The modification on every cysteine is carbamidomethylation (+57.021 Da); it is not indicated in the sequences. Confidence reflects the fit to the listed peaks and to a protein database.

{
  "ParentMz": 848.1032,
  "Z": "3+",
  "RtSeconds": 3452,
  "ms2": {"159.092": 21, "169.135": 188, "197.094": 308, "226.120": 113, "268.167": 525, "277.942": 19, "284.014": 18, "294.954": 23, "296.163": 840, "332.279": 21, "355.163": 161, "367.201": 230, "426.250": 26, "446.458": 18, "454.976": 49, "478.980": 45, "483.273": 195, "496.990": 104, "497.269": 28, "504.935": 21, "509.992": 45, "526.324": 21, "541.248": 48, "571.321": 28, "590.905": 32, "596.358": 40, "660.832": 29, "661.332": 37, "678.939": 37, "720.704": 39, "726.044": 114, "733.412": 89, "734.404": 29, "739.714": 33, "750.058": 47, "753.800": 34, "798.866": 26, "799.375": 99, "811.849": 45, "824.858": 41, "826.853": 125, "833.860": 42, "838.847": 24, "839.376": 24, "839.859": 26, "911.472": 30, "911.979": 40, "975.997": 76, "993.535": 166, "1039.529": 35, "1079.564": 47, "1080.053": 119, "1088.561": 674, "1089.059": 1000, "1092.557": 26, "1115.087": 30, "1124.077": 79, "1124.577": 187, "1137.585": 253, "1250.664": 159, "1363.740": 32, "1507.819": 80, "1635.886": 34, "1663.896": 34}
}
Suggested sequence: [Acetyl]-GPVAPQEWQGSLLGSPYHLGPGPR
Posterior probability: 99%
Alternatives: -
PTMs: acetylation on the N-terminus; Elemental formula: C116H172N32O33; Calculated mass: 2541.2765 Da; Measured neutral mass: 2541.288 Da; Order taken from the database: G1-P2, P5-Q6, G10-S11, G14-S15, P16-Y17, P21-R24
Annotated peaks:
immonium W: 159.09
b2+: 197.09
int. PQ: 226.12
a3+: 268.17
b3+: 296.16
int. PQE: 355.16
b4+: 367.20
y4+: 426.25
y5+: 483.27
y9++: 497.27
int. PQEW: 541.25
y6+: 596.36
y7+: 733.41
y17++: 911.47
y17++ 13C: 911.98
y18++: 976.00
y9+: 993.54
y20-H2O++: 1079.56
y20-NH3++: 1080.05
y20++: 1088.56
y20++ 13C: 1089.06
y21-H2O++: 1115.09
y21++: 1124.08
y21++ 13C: 1124.58
y11+: 1137.59
y12+: 1250.66
y13+: 1363.74
y15+: 1507.82
y16+: 1635.89

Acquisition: Taxonomy: Homo sapiens. Proteins were subjected to digestion with trypsin. Fragmented using HCD.